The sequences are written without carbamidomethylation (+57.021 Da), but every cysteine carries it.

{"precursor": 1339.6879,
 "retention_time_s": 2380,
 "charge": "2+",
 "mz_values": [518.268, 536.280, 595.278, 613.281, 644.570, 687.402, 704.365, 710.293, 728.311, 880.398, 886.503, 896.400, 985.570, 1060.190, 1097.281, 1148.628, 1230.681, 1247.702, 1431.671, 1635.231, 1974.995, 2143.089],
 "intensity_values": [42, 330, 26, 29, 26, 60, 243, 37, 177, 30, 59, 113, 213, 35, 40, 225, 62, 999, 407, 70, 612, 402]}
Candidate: KGSITSIQAVYVPADDLTDPAPATTF, 90%
Modified residues: none | Chemical formula: C120H188N28O41 | Calculated monoisotopic mass: 2677.3487 Da | Error: +4.7 ppm | Intensity explained: 87% | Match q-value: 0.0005 | Source protein: ATP synthase subunit beta, chloroplastic (atpB, P19366) | Residues: 318-343 | Taxon: Arabidopsis thaliana | Neutral mass: 2677.361 Da | Stretches of unproven order: K1-I7, Q8-A9, P13-D19, P20-A21, P22-F26
Interpreted peaks: 536.280 y5; 704.365 y7; 1431.671 y14; 687.402 b7; 886.503 b9; 985.570 b10; 1148.628 b11; 1247.702 b12; 1974.995 b19; 2143.089 b21; 518.268 y5-H2O; 1230.681 b12-NH3; 613.281 int(PADDLT)

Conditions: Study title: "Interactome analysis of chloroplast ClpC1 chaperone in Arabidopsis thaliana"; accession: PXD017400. Origin (species): Arabidopsis thaliana. The sample: material: rosette leaf, StrepTactin affinity eluate. Proteolytic enzyme: trypsin. For these measurements the instrument was Q Exactive.